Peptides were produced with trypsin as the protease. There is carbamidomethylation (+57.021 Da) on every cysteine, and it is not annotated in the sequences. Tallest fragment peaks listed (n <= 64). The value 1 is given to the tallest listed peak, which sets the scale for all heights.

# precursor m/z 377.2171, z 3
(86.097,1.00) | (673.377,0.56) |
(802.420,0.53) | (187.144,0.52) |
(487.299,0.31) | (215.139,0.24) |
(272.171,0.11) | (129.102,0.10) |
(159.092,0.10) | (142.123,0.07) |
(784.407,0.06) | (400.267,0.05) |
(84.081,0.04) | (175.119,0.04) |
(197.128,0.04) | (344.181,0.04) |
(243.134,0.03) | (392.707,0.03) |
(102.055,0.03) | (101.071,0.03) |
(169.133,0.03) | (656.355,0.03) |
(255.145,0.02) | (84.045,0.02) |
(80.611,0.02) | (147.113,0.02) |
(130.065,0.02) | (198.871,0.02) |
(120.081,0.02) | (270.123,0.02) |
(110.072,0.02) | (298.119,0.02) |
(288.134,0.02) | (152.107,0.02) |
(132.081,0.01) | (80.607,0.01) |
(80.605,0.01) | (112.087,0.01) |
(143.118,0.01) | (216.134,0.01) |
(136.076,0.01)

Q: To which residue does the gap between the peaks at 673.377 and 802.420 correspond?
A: The residue mass of glutamate (E) is 129.043, which matches the gap of 129.043.

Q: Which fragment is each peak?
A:
imm L/I	86.097
y5	673.377
y6	802.420
a2	187.144
y4	487.299
b2	215.139
y2	272.171
imm W	159.092
y6-H2O	784.407
y3	400.267
imm K-NH3	84.081
y1	175.119
b2-H2O	197.128
int TLE	344.181
int LE	243.134
y6-H2O++	392.707
imm E	102.055
y5-NH3	656.355
y2-NH3	255.145
imm E-H2O	84.045
imm R-NH3	112.087
int SK	216.134

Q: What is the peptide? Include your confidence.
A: ITLEWSKPR
Reliability: 0.99
Lower-ranked matches: -

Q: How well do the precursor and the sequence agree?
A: With a calculated m/z of 377.2170, the error comes to +0.3 ppm.

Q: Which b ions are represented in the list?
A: b2.